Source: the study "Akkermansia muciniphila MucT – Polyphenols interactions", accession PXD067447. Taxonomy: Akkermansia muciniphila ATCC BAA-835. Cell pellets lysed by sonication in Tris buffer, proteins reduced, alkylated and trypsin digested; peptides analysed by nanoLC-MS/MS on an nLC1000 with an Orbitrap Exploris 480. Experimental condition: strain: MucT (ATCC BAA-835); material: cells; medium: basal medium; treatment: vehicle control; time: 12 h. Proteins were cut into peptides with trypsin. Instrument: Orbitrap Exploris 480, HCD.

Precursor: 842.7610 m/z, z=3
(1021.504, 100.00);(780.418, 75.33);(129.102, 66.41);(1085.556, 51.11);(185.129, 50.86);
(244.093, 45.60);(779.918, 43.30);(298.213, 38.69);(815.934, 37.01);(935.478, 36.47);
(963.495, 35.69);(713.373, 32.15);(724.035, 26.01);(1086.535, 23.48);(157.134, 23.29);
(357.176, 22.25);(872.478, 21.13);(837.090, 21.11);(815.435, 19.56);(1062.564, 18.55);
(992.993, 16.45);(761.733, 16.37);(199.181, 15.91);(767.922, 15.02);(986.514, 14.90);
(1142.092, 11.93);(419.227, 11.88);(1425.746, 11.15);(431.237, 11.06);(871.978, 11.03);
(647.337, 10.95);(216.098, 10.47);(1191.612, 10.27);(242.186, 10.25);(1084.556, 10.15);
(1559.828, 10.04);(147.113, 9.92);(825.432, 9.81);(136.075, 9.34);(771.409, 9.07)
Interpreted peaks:
m/z 431.237: y4
m/z 872.478: y8
m/z 767.922: y14(2+)
m/z 825.432: y15(2+)
m/z 935.478: y17(2+)
m/z 992.993: y18(2+)
m/z 1021.504: y19(2+)
m/z 1085.556: y20(2+)
m/z 724.035: y20(3+)
m/z 1142.092: y21(2+)
m/z 761.733: y21(3+)
m/z 244.093: b2
m/z 357.176: b3
m/z 216.098: a2
m/z 837.090: precursor-NH3(3+)
m/z 136.075: imm(Y)
Peptide matches: {"NEIKGDGYDLSYVTVAVRDAQGR": "high, 90%"}
Calculated monoisotopic mass: 2525.2510 Da
Mass error: +4.0 ppm
Intensity explained: 41%
Backbone bonds with an ion: 9 of 22
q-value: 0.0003
Apparently also in the isolation window: IALIEYKDGEKSYILAPTGLQVGMKVESGQK (4+), giving y1 147.113, b2 185.129, b3 298.213, y4 419.227, y6 647.337, y9 963.495, y10 1062.564